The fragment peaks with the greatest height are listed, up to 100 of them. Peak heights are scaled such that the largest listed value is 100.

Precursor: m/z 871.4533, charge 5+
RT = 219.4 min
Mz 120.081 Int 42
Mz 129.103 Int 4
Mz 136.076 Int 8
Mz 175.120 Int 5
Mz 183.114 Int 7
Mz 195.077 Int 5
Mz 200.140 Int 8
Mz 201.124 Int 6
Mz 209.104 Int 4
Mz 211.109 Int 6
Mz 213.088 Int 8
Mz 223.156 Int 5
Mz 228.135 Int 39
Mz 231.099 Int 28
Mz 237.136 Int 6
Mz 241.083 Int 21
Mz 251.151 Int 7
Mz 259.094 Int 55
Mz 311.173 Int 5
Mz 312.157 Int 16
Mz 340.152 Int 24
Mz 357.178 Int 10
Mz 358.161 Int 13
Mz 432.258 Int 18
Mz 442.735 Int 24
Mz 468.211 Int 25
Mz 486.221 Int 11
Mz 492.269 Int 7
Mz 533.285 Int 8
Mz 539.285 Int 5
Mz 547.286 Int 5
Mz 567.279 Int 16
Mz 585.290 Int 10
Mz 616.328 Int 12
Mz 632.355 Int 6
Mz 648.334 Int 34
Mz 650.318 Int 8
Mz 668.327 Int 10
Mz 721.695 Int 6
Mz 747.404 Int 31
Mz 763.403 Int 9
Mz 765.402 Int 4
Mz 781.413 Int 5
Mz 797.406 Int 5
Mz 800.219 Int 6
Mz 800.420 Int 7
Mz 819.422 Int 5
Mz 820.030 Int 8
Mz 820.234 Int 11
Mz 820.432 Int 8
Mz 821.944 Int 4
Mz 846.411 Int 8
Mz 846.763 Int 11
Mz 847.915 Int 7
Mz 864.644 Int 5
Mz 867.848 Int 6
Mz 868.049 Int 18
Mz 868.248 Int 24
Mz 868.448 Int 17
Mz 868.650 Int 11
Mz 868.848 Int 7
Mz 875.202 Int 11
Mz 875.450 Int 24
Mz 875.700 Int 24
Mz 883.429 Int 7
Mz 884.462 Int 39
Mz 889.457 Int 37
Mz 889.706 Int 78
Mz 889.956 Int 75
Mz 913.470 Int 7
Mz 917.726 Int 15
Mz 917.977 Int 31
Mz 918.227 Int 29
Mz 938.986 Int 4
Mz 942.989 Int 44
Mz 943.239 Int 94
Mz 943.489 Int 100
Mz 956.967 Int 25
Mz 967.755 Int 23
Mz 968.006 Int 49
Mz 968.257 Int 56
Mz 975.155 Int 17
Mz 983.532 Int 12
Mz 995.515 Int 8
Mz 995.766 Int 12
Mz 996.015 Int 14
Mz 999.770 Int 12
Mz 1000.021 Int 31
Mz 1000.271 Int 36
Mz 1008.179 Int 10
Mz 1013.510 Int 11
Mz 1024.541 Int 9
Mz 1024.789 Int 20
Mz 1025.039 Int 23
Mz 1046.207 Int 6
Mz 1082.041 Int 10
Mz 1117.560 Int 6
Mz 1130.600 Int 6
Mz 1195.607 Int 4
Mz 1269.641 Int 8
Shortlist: {"EEVQVTLGPQHLVGETVFGVAHIFASFNDTFVHVTDLSGR": "almost certain, 99%"}
Modified residues: none; Molecular formula: C197H298N52O60; Cleavages seen: 22 of 39; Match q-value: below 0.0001; Precursor neutral mass: 4352.230 Da; Residues whose order the peaks leave open: T6-L12, G14-F18, G19-V20, S26-D29, L37-G39
Marked peaks:
120.081 → F immonium
175.120 → y1
228.135 → GVA internal
231.099 → a2
241.083 → b2-18
259.094 → b2
340.152 → b3-18
357.178 → EVQ internal
358.161 → b3
432.258 → y4
442.735 → y8^2
468.211 → b4-18
486.221 → b4
492.269 → y9^2
547.286 → y5
567.279 → b5-18
585.290 → b5
616.328 → y11^2
632.355 → PQHLVG internal
648.334 → y6
668.327 → b6-18
721.695 → y19^3
747.404 → y7
781.413 → b7-18
797.406 → y22^3
847.915 → y15^2
867.848 → precursor-18^5
868.049 → precursor-17^5
868.248 → precursor-17^5 isotope
868.448 → precursor-17^5 2nd isotope
868.650 → precursor-17^5 3rd isotope
883.429 → y16^2
884.462 → y8
956.967 → y17^2
975.155 → y27^3
983.532 → y9
1008.179 → y28^3
1013.510 → y18^2
1082.041 → y19^2
1117.560 → y20^2
1130.600 → y10
1195.607 → y22^2
1269.641 → b35^3

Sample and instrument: The sample was taken from Bombyx mori. The protease used was trypsin. Tandem mass spectra were obtained on Q Exactive HF by means of HCD fragmentation.